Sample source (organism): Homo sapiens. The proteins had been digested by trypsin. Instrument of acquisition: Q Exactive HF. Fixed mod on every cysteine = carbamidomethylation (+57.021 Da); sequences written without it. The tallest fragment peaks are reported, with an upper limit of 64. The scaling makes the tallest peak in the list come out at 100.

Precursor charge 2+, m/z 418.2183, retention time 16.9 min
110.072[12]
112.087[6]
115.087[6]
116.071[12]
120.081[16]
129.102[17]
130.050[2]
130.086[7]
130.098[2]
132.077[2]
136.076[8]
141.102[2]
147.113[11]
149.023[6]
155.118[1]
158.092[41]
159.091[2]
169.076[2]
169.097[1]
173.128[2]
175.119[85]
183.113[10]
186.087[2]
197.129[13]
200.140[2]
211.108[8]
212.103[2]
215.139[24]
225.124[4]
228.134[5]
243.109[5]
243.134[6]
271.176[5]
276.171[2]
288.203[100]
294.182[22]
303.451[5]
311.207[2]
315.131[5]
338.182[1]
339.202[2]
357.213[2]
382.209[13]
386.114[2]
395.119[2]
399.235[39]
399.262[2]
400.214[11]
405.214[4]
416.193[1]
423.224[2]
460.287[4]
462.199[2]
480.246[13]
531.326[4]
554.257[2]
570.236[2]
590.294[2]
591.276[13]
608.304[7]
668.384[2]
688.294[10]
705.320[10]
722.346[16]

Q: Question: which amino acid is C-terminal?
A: Lysine, K.

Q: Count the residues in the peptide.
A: It has 7 residues.

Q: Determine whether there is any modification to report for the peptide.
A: Negative.

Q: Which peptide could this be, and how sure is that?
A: LNQGEFK
Confidence in the match: 0.99

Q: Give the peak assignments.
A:
120.081 Imm-F
129.102 y1-18
130.086 y1-17
147.113 y1
200.140 a2
211.108 b2-17
228.134 b2
276.171 y2-18
294.182 y2
315.131 int(QGE)
338.182 b3-18
405.214 y3-18
423.224 y3
462.199 int(QGEF)
480.246 y4
590.294 y5-18
591.276 y5-17
608.304 y5
705.320 y6-17
722.346 y6

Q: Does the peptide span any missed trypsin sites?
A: It has none.

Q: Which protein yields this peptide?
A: Protein S100-A9 (S100A9, P06702), residues 32 to 38.

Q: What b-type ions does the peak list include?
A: b2.

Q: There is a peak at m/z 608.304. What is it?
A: m/z 608.304 is y5: the last 5 residues (QGEFK), charge 1+.